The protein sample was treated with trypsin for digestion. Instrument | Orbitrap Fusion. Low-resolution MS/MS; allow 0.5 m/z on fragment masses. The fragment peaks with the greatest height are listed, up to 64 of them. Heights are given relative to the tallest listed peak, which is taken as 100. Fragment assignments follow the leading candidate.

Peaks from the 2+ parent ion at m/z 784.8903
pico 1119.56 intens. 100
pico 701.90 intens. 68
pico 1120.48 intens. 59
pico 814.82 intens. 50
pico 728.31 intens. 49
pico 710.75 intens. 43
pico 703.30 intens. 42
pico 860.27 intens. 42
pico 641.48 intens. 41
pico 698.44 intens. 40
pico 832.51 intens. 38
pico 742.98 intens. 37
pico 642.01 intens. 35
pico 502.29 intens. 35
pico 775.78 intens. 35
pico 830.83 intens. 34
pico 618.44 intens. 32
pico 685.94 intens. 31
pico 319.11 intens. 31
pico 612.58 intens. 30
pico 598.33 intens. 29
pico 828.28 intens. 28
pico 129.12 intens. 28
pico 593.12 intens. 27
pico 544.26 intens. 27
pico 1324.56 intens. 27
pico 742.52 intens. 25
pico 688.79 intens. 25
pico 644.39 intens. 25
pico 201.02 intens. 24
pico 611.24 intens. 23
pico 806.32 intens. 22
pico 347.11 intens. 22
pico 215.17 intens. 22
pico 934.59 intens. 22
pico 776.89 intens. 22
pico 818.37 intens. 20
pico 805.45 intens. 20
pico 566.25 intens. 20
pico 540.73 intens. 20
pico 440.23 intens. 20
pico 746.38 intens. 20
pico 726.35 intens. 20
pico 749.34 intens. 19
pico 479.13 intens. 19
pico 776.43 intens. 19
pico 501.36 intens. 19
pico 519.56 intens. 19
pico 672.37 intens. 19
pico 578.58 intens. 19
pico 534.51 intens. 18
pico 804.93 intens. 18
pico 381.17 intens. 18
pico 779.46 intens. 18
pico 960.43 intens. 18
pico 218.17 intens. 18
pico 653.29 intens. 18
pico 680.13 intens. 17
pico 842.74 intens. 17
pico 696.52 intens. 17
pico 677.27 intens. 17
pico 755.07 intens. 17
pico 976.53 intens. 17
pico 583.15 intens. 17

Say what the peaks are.
129.12 a1 or y1-H2O, 218.17 y2, 319.11 y3, 593.12 y11++, 598.33 b5, 775.78 precursor-H2O++, 832.51 b7, 976.53 a9, 1119.56 b10, 1120.48 b10 isotope

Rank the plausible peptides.
RVEVNYATADMTAK
Match confidence: firm

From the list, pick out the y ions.
y2, y3 and y11.